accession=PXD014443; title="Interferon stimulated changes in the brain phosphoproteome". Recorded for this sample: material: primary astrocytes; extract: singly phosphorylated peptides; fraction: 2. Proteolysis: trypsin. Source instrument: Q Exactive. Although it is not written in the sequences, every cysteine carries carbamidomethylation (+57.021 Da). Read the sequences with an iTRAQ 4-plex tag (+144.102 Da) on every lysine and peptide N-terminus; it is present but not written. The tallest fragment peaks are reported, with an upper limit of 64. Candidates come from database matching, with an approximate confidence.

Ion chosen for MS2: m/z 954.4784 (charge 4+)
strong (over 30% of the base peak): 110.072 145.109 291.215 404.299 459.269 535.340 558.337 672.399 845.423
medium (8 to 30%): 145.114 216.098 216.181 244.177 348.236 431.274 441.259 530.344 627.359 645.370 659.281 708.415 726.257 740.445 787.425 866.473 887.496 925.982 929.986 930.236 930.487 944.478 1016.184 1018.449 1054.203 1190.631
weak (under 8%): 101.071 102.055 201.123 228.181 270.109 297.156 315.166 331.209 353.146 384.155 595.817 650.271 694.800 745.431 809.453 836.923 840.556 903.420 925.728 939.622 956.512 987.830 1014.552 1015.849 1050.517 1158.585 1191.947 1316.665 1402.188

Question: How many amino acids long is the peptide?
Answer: 28 residues long.

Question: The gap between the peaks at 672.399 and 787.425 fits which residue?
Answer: The spacing comes out at 115.026. That corresponds to aspartate (D), residue mass 115.027.

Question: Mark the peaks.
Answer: 291.215 (y1), 404.299 (y2), 459.269 (b3), 145.109 (tag ion), 672.399 (y4), 845.423 (y12²⁺), 110.072 (immonium H), 558.337 (b4), 535.340 (y3), 930.487 (precursor-H3PO4⁴⁺ 13C2), 244.177 (b1), 216.181 (a1), 930.236 (precursor-H3PO4⁴⁺ 13C), 627.359 (b5-H2O), 216.098 (SQ internal), 645.370 (b5), 441.259 (b3-H2O), 787.425 (y5), 431.274 (a3), 887.496 (b7), 530.344 (a4), 929.986 (precursor-H3PO4⁴⁺), 866.473 (b13²⁺), 740.445 (b6-H2O), 315.166 (SQV internal), 102.055 (immonium E), 101.071 (immonium Q), 809.453 (b12²⁺), 331.209 (b2), 1050.517 (y16-H3PO4²⁺), 956.512 (b8-H2O), 1014.552 (b16-H3PO4²⁺), 297.156 (SQV-H2O internal), 201.123 (SL internal)

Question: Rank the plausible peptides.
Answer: VSQVSLESLEKENVQS(ph)PRYLEEDDHMIK
ID confidence: near certain